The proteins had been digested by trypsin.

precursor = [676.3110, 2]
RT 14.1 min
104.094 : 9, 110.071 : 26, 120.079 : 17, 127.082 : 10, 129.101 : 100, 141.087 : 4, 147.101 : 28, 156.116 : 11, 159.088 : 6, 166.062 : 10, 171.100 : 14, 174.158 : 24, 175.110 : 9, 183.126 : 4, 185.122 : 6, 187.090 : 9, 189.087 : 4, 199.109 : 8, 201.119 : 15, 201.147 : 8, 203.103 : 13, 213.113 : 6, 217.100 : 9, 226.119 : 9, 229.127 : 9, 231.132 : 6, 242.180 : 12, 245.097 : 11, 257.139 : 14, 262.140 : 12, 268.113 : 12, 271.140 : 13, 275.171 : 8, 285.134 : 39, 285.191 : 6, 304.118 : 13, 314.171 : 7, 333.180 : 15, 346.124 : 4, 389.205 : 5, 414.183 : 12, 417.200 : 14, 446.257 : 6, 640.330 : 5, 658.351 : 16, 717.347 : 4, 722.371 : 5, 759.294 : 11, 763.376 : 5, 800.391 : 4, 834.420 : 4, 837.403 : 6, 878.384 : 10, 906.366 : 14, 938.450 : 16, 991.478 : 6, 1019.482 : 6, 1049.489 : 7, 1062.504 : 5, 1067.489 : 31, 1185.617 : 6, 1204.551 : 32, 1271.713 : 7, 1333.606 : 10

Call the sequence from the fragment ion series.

Precursor (2+) at m/z 676.3110: neutral mass 1350.607 Da.

y ladder, read from the C-terminal end, beginning with water plus a proton (19.018):
y2 262.140: +243.122 = possibly D + K, or R + S
y3 333.180: +71.040 = A
y4 446.257: +113.077 = L/I
y6 722.371: +276.114 = possibly E + F
y7 837.403: +115.032 = D
y8 938.450: +101.047 = T
y9 1067.489: +129.039 = E
y10 1204.551: +137.062 = H
Remainder from the last y ion to MH+: 147.06 = F

Take a proton (1.007) as the start and read the b series from the N-terminus:
b2 285.134: +284.127 = possibly F + H
b3 414.183: +129.049 = E
b 759.294: +345.111 = an unresolved gap
b 906.366: +147.072 = F

Across the two ladders, b 759.294 to the complement of y 722.371: 129.04 = E

Sequence with mass gaps: FHETDEFLA[243.122]. Mass does not tell L from I, so L stands for either.

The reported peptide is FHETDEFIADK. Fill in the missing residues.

DK accounts for the 243.122 gap (calc. 243.122).
Its calculated mass is 1350.609 Da, and the precursor gives 1350.607.

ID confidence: 99%
Ion assignments: 262.140: y2+; 333.180: y3+; 446.257: y4+; 722.371: y6+; 837.403: y7+; 938.450: y8+; 1067.489: y9+; 1204.551: y10+; 285.134: b2+; 414.183: b3+; 759.294: b6+; 906.366: b7+; 129.101: y1-H2O+; 1049.489: y9-H2O+; 257.139: a2+; 346.124: int. ETD; 110.071: immonium H; 120.079: immonium F